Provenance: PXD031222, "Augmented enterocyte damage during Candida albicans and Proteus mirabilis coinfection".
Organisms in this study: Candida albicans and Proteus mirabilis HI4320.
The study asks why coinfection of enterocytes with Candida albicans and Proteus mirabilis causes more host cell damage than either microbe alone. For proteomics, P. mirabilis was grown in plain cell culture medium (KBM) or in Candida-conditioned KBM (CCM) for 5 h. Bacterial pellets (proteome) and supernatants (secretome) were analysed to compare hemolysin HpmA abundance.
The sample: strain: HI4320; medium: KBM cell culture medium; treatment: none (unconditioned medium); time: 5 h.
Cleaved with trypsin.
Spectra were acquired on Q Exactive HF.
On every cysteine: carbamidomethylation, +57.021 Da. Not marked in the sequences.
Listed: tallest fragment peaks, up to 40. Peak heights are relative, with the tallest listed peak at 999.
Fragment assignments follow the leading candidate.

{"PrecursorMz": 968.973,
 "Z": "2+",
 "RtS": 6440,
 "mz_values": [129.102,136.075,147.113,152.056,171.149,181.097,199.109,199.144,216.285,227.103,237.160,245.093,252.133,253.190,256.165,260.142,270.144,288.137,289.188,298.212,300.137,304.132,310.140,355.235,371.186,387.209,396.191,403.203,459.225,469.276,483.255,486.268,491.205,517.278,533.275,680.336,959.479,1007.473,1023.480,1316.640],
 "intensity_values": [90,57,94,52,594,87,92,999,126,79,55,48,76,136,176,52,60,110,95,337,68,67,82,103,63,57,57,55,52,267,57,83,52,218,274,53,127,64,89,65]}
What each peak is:
199.14 b2+
171.15 a2+
298.21 b3+
517.28 y5+
256.17 internal-VVG
355.24 internal-VVVG
289.19 y3+
147.11 y1+
199.11 internal-PE-CO
129.10 y1-H2O+
227.10 internal-PE
300.14 internal-PMA
304.13 internal-VGM(+15.99)
1007.47 y9+
136.08 Imm-Y
403.20 y4-NH3+
680.34 y6+
Candidate peptides:
1) VVVVGM(+15.99)VDDPETYPMAAK (more likely than not)
2) VVVVGMVDDPETYPM(+15.99)AAK (less likely)
Organism: Proteus mirabilis
Measured neutral mass: 1935.931 Da